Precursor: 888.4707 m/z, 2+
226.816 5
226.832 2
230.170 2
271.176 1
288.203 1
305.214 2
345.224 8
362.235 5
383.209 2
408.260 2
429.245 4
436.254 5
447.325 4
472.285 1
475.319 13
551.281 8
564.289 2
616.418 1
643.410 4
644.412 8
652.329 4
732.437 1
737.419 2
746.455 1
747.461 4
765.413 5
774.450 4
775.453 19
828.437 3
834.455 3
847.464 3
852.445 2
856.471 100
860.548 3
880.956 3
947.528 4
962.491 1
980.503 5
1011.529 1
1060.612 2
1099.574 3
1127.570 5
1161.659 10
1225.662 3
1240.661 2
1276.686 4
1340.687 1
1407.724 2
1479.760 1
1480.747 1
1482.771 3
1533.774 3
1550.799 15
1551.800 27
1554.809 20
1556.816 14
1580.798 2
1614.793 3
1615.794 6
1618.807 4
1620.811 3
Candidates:
1) (tmtpro)-MDTISQFLTM(ox)IR	0.90
Modifications: a TMTpro tag on the N-terminus and oxidation on M10
Elemental formula: C71[13C]7H131N17[15N]2O23S2
Monoisotopic mass: 1774.9282 Da
Matched intensity: 47%
Observed mass: 1774.927 Da
Fragment assignments: y2 288.203; y8 1011.529; y10 1225.662; y11 1340.687; b1 436.254; b2 551.281; b3 652.329; b4 765.413; b5 852.445; b6 980.503; b7 1127.570; b8 1240.661; y2-17 271.176; y4-64 472.285; y6-64 732.437; y8-64 947.528; y9-64 1060.612; y10-64 1161.659; y11-64 1276.686; b6-18 962.491; a1 408.260; a4 737.419; a7 1099.574; precursor-64(2+) 856.471; tag ion 305.214

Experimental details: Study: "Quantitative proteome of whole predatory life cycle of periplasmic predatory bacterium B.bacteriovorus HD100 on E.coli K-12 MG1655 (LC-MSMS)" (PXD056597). The material is from Bdellovibrio bacteriovorus HD100. The study measures the proteome of the predatory bacterium Bdellovibrio bacteriovorus HD100 across its whole predatory life cycle on Escherichia coli K-12 MG1655 prey, sampling from 15 min to 7 h after mixing, plus attack-phase predator and prey-only controls. Each biological replicate (five in total) was TMTpro 18-plex labelled with a pooled reference, then fractionated at high pH before LC-MS/MS. Sample conditions: strain: HD100 and K-12 MG1655; material: cell pellet; genotype: wild type; medium: Ca/HEPES buffer. Proteins were cut into peptides with trypsin. MS instrument: Orbitrap Fusion Lumos.